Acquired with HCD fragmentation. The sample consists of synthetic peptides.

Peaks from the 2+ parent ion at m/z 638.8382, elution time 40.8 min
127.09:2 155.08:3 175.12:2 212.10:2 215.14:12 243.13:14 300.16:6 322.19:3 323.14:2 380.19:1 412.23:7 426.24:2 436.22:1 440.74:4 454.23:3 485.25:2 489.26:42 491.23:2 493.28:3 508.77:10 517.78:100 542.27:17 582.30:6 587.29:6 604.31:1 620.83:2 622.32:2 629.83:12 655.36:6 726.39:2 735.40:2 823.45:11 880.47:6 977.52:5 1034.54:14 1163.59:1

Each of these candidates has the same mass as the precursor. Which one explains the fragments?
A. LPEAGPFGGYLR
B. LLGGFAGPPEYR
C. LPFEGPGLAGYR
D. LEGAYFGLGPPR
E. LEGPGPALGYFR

The answer is E. A count of matched b and y ions gives 3 for A, 3 for B, 3 for C, 9 for D and 21 for E.

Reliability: very strong, 99%
Matched peaks:
m/z 127.09: internal GP-CO
m/z 155.08: internal GP
m/z 175.12: y(1)
m/z 212.10: internal GPG
m/z 215.14: a(2)
m/z 243.13: b(2)
m/z 300.16: b(3)
m/z 322.19: y(2)
m/z 412.23: y(7) 2+
m/z 426.24: a(5)
m/z 436.22: b(5)-H2O
m/z 440.74: y(8) 2+
m/z 454.23: b(5)
m/z 485.25: y(3)
m/z 489.26: y(9) 2+
m/z 493.28: internal PGPALG
m/z 517.78: y(10) 2+
m/z 542.27: y(4)
m/z 582.30: y(11) 2+
m/z 604.31: b(7)-H2O
m/z 622.32: b(7)
m/z 629.83: precursor-H2O 2+
m/z 655.36: y(5)
m/z 726.39: y(6)
m/z 735.40: b(8)
m/z 823.45: y(7)
m/z 880.47: y(8)
m/z 977.52: y(9)
m/z 1034.54: y(10)
m/z 1163.59: y(11)